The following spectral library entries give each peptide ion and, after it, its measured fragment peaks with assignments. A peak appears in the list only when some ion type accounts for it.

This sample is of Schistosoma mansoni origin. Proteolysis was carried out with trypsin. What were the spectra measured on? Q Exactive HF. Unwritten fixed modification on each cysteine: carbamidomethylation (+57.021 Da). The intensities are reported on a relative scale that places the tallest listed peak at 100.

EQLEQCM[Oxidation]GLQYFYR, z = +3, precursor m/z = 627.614
• 136.075 / 24 <Y immonium>
• 175.119 / 23 <y1>
• 240.098 / 20 <b2-H2O>
• 241.082 / 5 <b2-NH3>
• 258.108 / 7 <b2>
• 321.156 / 4 <y2-NH3>
• 338.182 / 14 <y2>
• 353.182 / 18 <b3-H2O>
• 365.094 / 5 <int(CM[Oxidation]G)>
• 468.225 / 4 <y3-NH3>
• 485.251 / 17 <y3>
• 648.312 / 48 <y4>
• 759.346 / 15 <y5-NH3>
• 776.371 / 100 <y5>
• 889.457 / 8 <y6>
• 946.479 / 67 <y7>
• 1029.508 / 11 <y8-CH4SO>
Posterior probability: 0.99

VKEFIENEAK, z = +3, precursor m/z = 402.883
• 84.044 / 14 <E-H2O immonium>
• 84.081 / 45 <K-NH3 immonium>
• 86.097 / 100 <L/I immonium>
• 102.055 / 17 <E immonium>
• 120.081 / 23 <F immonium>
• 129.102 / 45 <y1-H2O>
• 130.086 / 15 <y1-NH3>
• 147.113 / 21 <y1>
• 200.139 / 3 <y2-H2O>
• 201.123 / 4 <y2-NH3>
• 218.149 / 22 <y2>
• 228.171 / 2 <b2>
• 329.182 / 7 <y3-H2O>
• 355.125 / 6 <int(ENE-H2O)>
• 357.213 / 3 <b3>
• 373.135 / 3 <int(ENE)>
• 405.213 / 3 <int(KEF)>
• 444.208 / 4 <y4-NH3>
• 461.233 / 18 <y4>
• 504.282 / 11 <b4>
• 572.266 / 18 <y5-H2O>
• 590.276 / 25 <y5>
• 703.365 / 2 <y6>
Posterior probability: 0.99

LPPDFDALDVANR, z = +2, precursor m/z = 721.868
• 120.081 / 4 <F immonium>
• 175.119 / 4 <y1>
• 183.149 / 19 <a2>
• 185.092 / 1 <int(PD-CO)>
• 211.144 / 6 <b2>
• 213.086 / 6 <int(PD)>
• 310.140 / 3 <int(PPD)>
• 360.198 / 1 <y3>
• 459.266 / 15 <y4>
• 475.182 / 3 <int(PDFD)>
• 546.220 / 1 <int(PDFDA)>
• 572.235 / 3 <int(PPDFD)>
• 574.293 / 8 <y5>
• 616.799 / 3 <y11++>
• 687.377 / 8 <y6>
• 758.413 / 19 <y7>
• 873.442 / 14 <y8>
• 1020.508 / 27 <y9>
• 1135.537 / 19 <y10>
• 1214.577 / 2 <y11-H2O>
• 1215.559 / 2 <y11-NH3>
• 1232.588 / 100 <y11>
• 1329.650 / 32 <y12>
Posterior probability: 0.99

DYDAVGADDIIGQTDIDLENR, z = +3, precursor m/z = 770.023
• 171.112 / 6 <int(AV)>
• 175.119 / 7 <y1>
• 201.123 / 13 <int(DI-CO)>
• 229.118 / 4 <int(DI)>
• 244.092 / 4 <int(EN)>
• 251.102 / 66 <a2>
• 266.150 / 6 <y4++>
• 279.097 / 25 <b2>
• 289.161 / 15 <y2>
• 343.161 / 15 <int(DAVG)>
• 344.144 / 3 <int(DDI)>
• 359.120 / 15 <int(GADD)>
• 394.123 / 68 <b3>
• 418.204 / 11 <y3>
• 465.160 / 28 <b4>
• 472.203 / 15 <int(DLEN)>
• 531.288 / 44 <y4>
• 564.231 / 16 <b5>
• 646.313 / 44 <y5>
• 759.395 / 40 <y6>
• 874.426 / 35 <y7>
• 975.468 / 71 <y8>
• 1103.531 / 5 <y9>
• 1142.531 / 14 <y10-H2O>
• 1160.552 / 100 <y10>
• 1255.626 / 5 <y11-H2O>
• 1273.629 / 38 <y11>
• 1598.771 / 13 <y14-H2O>
Posterior probability: 0.99

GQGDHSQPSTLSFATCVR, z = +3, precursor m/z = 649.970
• 169.060 / 2 <b2-NH3>
• 175.119 / 13 <y1>
• 187.144 / 3 <int(TL-CO)>
• 197.128 / 4 <int(TL-H2O)>
• 201.123 / 2 <int(LS)>
• 215.138 / 5 <int(TL)>
• 274.187 / 5 <y2>
• 417.191 / 4 <y3-NH3>
• 434.217 / 7 <y3>
• 495.192 / 4 <b5>
• 535.264 / 35 <y4>
• 582.227 / 6 <b6>
• 588.293 / 6 <y5-H2O>
• 606.301 / 67 <y5>
• 692.274 / 10 <b7-H2O>
• 710.283 / 37 <b7>
• 753.368 / 56 <y6>
• 807.334 / 2 <b8>
• 822.393 / 8 <y7-H2O>
• 840.401 / 100 <y7>
• 876.363 / 2 <b9-H2O>
• 935.479 / 3 <y8-H2O>
• 953.486 / 24 <y8>
• 977.403 / 18 <b10-H2O>
• 995.415 / 12 <b10>
• 1054.529 / 15 <y9>
• 1177.516 / 5 <b12-H2O>
Posterior probability: 0.99